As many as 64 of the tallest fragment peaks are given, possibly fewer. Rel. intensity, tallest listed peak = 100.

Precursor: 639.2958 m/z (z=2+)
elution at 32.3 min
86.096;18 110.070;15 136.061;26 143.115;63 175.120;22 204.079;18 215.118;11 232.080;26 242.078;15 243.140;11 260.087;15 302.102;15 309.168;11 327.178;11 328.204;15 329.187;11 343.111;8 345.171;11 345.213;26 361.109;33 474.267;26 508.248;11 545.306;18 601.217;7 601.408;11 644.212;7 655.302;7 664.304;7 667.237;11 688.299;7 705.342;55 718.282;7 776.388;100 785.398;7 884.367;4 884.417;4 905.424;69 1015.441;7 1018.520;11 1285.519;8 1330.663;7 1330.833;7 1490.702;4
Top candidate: GDSLEAC[Carbamidomethyl]AELGR
Conf.: 99%
Other possibilities: none in contention
PTMs: carbamidomethylation on C7; Calculated monoisotopic mass: 1276.5718 Da; Bonds covered: 8 of 11; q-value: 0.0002; Neutral mass: 1276.577 Da; Residues the ladder does not order: G1-S3, L10-G11
Explained peaks: 175.12 (y1), 345.21 (y3), 474.27 (y4), 545.31 (y5), 705.34 (y6), 776.39 (y7), 905.42 (y8), 1018.52 (y9), 260.09 (b3), 215.12 (y2-NH3), 328.20 (y3-NH3), 688.30 (y6-NH3), 242.08 (b3-H2O), 204.08 (internal AC[Carbamidomethyl]-CO), 232.08 (internal AC[Carbamidomethyl]), 86.10 (immonium L/I)

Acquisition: Proteolysis: trypsin.